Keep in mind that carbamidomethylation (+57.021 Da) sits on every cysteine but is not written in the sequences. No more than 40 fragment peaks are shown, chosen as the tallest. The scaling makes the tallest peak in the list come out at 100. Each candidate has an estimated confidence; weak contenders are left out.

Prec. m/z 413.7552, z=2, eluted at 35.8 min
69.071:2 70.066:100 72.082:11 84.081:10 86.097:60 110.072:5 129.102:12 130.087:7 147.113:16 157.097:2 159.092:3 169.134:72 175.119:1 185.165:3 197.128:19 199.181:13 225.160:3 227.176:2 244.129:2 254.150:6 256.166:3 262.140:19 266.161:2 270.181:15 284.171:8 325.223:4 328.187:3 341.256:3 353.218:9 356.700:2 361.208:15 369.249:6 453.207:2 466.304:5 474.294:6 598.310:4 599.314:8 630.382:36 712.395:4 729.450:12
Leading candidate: PVGVIVDK
Estimated confidence: very strong, 99%
Alternatives: none close
Mass error: -0.2 ppm
Share of listed intensity explained: 87%
Cleavages seen: 7 of 7
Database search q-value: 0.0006
Residues whose order the peaks leave open: none
Explained peaks: imm(P) 70.066 | imm(V) 72.082 | imm(K-NH3) 84.081 | imm(L/I) 86.097 | y(1)-H2O 129.102 | y(1)-NH3 130.087 | y(1) 147.113 | int. VG 157.097 | a(2) 169.134 | b(2) 197.128 | y(2)-H2O 244.129 | b(3) 254.150 | int. VGV 256.166 | y(2) 262.140 | int. GVI 270.181 | a(4) 325.223 | int. IVD 328.187 | b(4) 353.218 | y(3) 361.208 | int. VGVI 369.249 | b(5) 466.304 | y(4) 474.294 | y(6) 630.382 | y(7) 729.450

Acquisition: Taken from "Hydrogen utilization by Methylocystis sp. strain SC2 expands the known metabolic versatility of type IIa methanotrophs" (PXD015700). The sample was obtained from Methylocystis hydrogenophila. Sample conditions: strain: SC2; material: cells. Protein digestion was performed with trypsin. Acquisition instrument: Q Exactive.